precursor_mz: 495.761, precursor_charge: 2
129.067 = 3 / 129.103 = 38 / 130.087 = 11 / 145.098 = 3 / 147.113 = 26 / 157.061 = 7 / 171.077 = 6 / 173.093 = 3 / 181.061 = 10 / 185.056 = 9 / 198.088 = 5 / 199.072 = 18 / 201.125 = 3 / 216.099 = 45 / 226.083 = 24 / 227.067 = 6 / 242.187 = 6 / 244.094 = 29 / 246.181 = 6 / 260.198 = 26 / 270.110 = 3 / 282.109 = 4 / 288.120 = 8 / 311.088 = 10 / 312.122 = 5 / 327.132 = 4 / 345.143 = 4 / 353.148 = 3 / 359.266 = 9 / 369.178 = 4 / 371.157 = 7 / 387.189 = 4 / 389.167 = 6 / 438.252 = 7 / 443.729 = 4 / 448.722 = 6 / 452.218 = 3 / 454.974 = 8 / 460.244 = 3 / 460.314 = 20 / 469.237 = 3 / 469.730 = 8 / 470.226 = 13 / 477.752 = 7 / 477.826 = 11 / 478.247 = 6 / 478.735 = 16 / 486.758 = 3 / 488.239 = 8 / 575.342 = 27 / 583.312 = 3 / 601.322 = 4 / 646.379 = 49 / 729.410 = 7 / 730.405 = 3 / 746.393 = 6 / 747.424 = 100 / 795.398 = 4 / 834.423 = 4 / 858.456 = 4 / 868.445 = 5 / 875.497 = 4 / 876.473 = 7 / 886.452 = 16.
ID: NETADTVLK [99%]
Elemental formula: C41H71N11O17 | Calculated mass: 989.5029 Da | Backbone bonds with an ion: 8 of 8 | Measured neutral mass: 989.507 Da
Annotated peaks:
129.103 y1-H2O
130.087 y1-NH3
145.098 internal TA-CO
147.113 y1
173.093 internal TA
201.125 internal TV
216.099 a2
226.083 b2-H2O
227.067 b2-NH3
242.187 y2-H2O
244.094 b2
260.198 y2
270.110 internal TAD-H2O
288.120 internal TAD
327.132 b3-H2O
345.143 b3
359.266 y3
387.189 internal ADTV
389.167 internal TADT
460.314 y4
486.758 precursor-H2O²⁺
575.342 y5
646.379 y6
729.410 y7-H2O
730.405 y7-NH3
747.424 y7
858.456 y8-H2O
876.473 y8

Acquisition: The origin of the sample is Homo sapiens. Frag. method: HCD.